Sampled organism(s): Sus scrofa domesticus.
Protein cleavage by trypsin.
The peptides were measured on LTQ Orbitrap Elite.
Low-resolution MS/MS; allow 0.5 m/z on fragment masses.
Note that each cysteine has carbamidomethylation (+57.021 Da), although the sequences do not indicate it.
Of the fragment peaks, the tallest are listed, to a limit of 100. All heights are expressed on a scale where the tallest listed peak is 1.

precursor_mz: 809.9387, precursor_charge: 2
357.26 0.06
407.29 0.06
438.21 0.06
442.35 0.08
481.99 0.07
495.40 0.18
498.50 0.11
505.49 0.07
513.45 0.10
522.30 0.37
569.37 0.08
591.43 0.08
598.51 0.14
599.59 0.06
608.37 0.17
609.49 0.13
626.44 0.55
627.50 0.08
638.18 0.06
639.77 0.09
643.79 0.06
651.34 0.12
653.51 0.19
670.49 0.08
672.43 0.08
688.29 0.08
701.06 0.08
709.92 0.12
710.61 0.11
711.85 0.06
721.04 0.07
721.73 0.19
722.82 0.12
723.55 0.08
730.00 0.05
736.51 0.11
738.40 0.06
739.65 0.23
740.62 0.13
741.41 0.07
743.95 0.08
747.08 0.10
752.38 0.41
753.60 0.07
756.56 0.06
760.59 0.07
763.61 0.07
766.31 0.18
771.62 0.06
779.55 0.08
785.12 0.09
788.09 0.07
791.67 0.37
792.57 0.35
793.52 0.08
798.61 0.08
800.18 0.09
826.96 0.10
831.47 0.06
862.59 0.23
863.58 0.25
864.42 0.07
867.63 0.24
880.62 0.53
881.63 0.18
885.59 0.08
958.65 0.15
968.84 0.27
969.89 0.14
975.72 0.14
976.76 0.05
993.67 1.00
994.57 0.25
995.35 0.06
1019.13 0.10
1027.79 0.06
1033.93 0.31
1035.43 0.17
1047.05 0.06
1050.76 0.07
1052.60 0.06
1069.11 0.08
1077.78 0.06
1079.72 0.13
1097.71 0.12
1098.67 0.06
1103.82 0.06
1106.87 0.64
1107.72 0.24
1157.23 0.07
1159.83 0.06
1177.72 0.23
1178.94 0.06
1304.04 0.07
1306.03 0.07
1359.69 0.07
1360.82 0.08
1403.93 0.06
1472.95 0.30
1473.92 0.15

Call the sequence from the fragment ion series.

Taking the precursor at m/z 809.9387 with its charge of 2+, we get a neutral mass of 1617.863 Da.

y fragments, read from the C-terminus, starting with one water and one proton (19.018):
y? 407.29: +388.27 = an unresolved gap
y? 522.30: +115.01 = D
y? 651.34: +129.04 = E
y? 752.38: +101.04 = T
y? 880.62: +128.24 = K/Q
y? 993.67: +113.05 = L/I
y? 1106.87: +113.20 = L/I
y? 1177.72: +70.85 = A
MH+ minus the last y ion: 441.15 = an unresolved gap

The b series is read from the N-terminus and starts from a proton (1.007):
b? 442.35: +441.34 = an unresolved gap
b? 513.45: +71.10 = A
b? 626.44: +112.99 = L/I
b? 739.65: +113.21 = L/I
b? 867.63: +127.98 = K/Q
b? 968.84: +101.21 = T
b? 1097.71: +128.87 = E
b? 1359.69: +261.98 = tentatively D + F, or D + M(+15.99), or M + M, or V + Y, order unknown
b? 1472.95: +113.26 = L/I
Remainder from the last b ion to MH+ minus water: 127.91 = K/Q

b 1359.69 plus y 407.29 differs from the neutral mass plus two protons by 147.10 = maybe F, or M(+15.99)

Putting the steps together: {441.34}ALL(K/Q)TED{147.10}L(K/Q). This is not a full sequence. Leu and Ile weigh the same, so both are written L.

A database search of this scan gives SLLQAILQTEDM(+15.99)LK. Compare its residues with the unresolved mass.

The gap of 441.34 is SLLQ, calculated 441.259.
The gap of 147.10 is M(+15.99), calculated 147.035.
Total: 1617.865 Da calculated, 1617.863 Da from the precursor.

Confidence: 0.99
Peak assignments: y8+ at 993.67, y9+ at 1106.87, b6+ at 626.44, y7+ at 880.62, y6+ at 752.38, y4+ at 522.30, b13+ at 1472.95, b9+ at 968.84, y7-NH3+ at 863.58, y8+ isotope at 994.57, y9+ isotope at 1107.72, b8+ at 867.63, b7+ at 739.65, y7-H2O+ at 862.59, y10+ at 1177.72, y11++ at 653.51, b7-H2O+ at 721.73, y7+ isotope at 881.63, b5-H2O+ at 495.40, b6-H2O+ at 608.37, b13+ isotope at 1473.92, y8-H2O+ at 975.72, a6+ at 598.51, b9+ isotope at 969.89, b7+ isotope at 740.62, b10-H2O+ at 1079.72, b10+ at 1097.71, y5+ at 651.34, b5+ at 513.45, b6+ isotope at 627.50, b4+ at 442.35, b12+ isotope at 1360.82, b12+ at 1359.69, y7-NH3+ isotope at 864.42, y4-NH3+ at 505.49, y10-H2O+ at 1159.83, b10+ isotope at 1098.67, y3+ at 407.29